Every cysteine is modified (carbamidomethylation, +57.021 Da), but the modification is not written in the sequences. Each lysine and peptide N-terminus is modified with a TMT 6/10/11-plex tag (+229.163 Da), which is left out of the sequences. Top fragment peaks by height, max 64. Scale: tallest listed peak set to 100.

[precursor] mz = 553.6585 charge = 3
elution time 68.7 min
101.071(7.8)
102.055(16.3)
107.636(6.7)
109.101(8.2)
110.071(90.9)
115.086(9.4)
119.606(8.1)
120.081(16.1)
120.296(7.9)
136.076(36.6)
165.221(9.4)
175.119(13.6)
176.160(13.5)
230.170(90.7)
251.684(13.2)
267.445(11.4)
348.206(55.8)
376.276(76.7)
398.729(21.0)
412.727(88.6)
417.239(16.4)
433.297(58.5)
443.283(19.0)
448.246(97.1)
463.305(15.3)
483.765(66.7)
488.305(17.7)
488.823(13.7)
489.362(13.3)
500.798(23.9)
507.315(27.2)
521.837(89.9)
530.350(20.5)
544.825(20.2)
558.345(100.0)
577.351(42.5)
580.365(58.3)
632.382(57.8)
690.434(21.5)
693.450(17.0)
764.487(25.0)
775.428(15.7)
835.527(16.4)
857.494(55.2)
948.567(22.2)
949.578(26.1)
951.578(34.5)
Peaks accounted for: 558.345 is b(4), 448.246 is b(7)(2+), 110.071 is immonium H, 230.170 is cleaved tag, 412.727 is b(6)(2+), 376.276 is y(1), 483.765 is b(8)(2+), 433.297 is y(2), 580.365 is y(3), 348.206 is b(5)(2+), 764.487 is y(5), 530.350 is a(4), 693.450 is y(4), 835.527 is y(6), 102.055 is immonium E, 120.081 is immonium F
Proposed peptide: GSALHEAALFGK
Probability: 99%
Mods: only the fixed ones
Calculated mass: 1657.9557 Da
Error: -1.2 ppm
Bond coverage: 8 of 11
Precursor neutral mass: 1657.954 Da

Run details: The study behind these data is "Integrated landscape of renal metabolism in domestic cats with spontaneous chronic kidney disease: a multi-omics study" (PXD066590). Sample organism: Felis catus. The sample was digested using trypsin. Instrument: Orbitrap Fusion Lumos.